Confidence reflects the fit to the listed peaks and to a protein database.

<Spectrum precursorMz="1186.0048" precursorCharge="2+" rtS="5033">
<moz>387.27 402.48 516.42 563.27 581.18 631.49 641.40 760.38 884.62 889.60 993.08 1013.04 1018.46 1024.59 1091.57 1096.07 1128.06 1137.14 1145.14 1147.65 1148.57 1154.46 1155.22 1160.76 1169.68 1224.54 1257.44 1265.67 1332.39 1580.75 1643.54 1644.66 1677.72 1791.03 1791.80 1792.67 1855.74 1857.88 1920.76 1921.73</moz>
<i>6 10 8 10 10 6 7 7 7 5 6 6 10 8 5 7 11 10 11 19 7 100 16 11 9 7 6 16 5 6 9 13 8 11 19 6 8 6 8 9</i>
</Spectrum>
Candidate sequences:
#1 (-17.03)-QPDKEFSFM(+15.99)DEEEEDEIRV (prob. 99%)
Modifications: cyclisation to pyroglutamate on the N-terminus and oxidation on M9
Precursor mass error: +4.4 ppm
Matched intensity: 32%
Bond coverage: 10 of 18
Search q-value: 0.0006
Protein match: Cdc42 effector protein 4 (CDC42EP4, Q9H3Q1)
Location: 338-356
Precursor neutral mass: 2369.995 Da
Stretches of unproven order: Q1-D3, K4-E5, S7-D10, I17-V19
Ion assignments:
387.27  y3
516.42  y4
631.49  y5
760.38  y6
889.60  y7
1018.46  y8
1147.65  y9
1643.54  y13
1791.03  y14
1024.59  y16²⁺
581.18  b5
1224.54  b10
1855.74  b15
993.08  b16²⁺
563.27  b5-H2O
1091.57  b9-H2O
1148.57  y9+i

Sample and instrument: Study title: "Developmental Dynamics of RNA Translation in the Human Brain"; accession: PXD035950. Species of origin: Homo sapiens. The proteins underwent trypsin digestion. How were the spectra acquired? On LTQ Orbitrap Velos, using CID. The fragment scans are low resolution (about ±0.5 m/z).